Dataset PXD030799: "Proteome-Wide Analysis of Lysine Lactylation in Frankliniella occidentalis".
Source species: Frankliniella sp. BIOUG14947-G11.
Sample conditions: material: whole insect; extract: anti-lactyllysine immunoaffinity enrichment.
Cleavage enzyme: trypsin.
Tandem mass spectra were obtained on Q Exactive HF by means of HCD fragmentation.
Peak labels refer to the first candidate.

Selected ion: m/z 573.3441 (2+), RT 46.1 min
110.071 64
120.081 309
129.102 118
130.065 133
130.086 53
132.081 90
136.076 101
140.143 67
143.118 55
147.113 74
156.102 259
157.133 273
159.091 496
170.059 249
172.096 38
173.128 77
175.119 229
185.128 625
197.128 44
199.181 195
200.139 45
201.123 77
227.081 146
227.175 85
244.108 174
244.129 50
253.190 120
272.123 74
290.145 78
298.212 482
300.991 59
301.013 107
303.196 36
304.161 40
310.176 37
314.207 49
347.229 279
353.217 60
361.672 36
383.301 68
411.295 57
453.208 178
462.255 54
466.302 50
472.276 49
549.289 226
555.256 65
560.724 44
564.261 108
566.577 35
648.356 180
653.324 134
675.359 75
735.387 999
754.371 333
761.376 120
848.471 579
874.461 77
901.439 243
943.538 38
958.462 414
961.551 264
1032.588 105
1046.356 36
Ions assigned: y1 147.113, y2 347.229, y3 462.255, y4 549.289, y5 648.356, y6 735.387, y7 848.471, y8 961.551, y9 1032.588, b2 185.128, b3 298.212, b4 411.295, y1-H2O 129.102, y1-NH3 130.086, y8-H2O 943.538, y8-H2O++ 472.276, a2 157.133, a4 383.301, internal LS-CO 173.128, internal LL-CO 199.181, internal LS 201.123, internal LL 227.175, internal LLS 314.207
Shortlist:
1) LALLSVSDK[+72.0211]K, probability 75%